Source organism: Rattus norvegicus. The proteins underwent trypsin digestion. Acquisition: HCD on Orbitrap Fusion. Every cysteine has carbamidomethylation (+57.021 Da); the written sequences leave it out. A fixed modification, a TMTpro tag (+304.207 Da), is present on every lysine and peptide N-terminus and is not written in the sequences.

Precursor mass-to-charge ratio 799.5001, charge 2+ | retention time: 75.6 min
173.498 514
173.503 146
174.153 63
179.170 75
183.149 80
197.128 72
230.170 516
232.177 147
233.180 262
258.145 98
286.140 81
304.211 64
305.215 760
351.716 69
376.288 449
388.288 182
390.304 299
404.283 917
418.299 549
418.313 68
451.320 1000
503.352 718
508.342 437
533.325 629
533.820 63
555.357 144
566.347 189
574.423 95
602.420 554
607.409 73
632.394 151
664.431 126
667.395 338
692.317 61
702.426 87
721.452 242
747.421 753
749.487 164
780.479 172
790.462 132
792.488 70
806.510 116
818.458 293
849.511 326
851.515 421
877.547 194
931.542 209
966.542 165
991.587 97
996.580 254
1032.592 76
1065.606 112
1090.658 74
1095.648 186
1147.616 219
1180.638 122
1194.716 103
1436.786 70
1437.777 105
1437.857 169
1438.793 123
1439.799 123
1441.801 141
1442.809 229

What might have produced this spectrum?
VVVFGAGGVGK
Chance of being right: 99%

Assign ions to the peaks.
y1 451.320, y2 508.342, y3 607.409, y4 664.431, y5 721.452, y6 792.488, y7 849.511, y8 996.580, y9 1095.648, y10 1194.716, b1 404.283, b2 503.352, b3 602.420, b4 749.487, b5 806.510, b6 877.547, b8 991.587, b9 1090.658, a1 376.288, a3 574.423, cleaved tag 305.215

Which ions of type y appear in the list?
y1, y2, y3, y4, y5, y6, y7, y8, y9 and y10.

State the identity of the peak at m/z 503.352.
The signal at m/z 503.352 is annotated b2: the first 2 residues (VV), charge 1+.

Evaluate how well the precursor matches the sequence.
Against the calculated m/z of 799.4997, the error is +0.5 ppm.

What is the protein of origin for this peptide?
DIRAS family GTPase 1 (Diras1, D4A304), residues 10 to 20.